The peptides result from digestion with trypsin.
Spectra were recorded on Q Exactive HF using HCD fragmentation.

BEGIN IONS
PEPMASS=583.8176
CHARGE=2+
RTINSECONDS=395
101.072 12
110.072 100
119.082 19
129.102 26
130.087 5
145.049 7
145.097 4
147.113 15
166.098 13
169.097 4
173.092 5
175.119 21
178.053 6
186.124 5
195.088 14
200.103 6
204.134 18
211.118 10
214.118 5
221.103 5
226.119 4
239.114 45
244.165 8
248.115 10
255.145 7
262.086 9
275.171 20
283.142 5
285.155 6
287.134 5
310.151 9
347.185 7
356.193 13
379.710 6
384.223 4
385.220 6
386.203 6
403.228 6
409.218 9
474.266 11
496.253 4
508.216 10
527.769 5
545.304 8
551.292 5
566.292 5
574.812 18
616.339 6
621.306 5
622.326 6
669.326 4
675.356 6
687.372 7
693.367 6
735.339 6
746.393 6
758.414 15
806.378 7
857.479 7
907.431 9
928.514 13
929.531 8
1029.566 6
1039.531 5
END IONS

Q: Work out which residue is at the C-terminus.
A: Lysine (K).

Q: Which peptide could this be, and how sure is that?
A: HTAVAAAAAQAGK - confident

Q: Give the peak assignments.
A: 110.072 -> immonium H | 239.114 -> b2 | 129.102 -> y1-18 | 275.171 -> y3 | 574.812 -> p-18(2+) | 204.134 -> y2 | 758.414 -> y9 | 147.113 -> y1 | 928.514 -> y11 | 101.072 -> immonium Q | 474.266 -> y5 | 211.118 -> a2 | 310.151 -> b3 | 409.218 -> b4 | 545.304 -> y6 | 347.185 -> b8(2+) | 687.372 -> y8 | 857.479 -> y10 | 386.203 -> y4-17 | 285.155 -> int. AAAA | 403.228 -> y4 | 379.710 -> y9(2+) | 200.103 -> int. AQ | 1029.566 -> y12 | 675.356 -> b8-18 | 616.339 -> y7 | 622.326 -> b7 | 693.367 -> b8 | 385.220 -> y4-18 | 746.393 -> b9-18 | 186.124 -> y2-18 | 130.087 -> y1-17 | 173.092 -> int. TA | 221.103 -> b2-18 | 551.292 -> b6 | 214.118 -> int. AAA | 145.097 -> int. TA-28

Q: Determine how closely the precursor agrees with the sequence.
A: Theory gives m/z 583.8175; the error is then +0.2 ppm.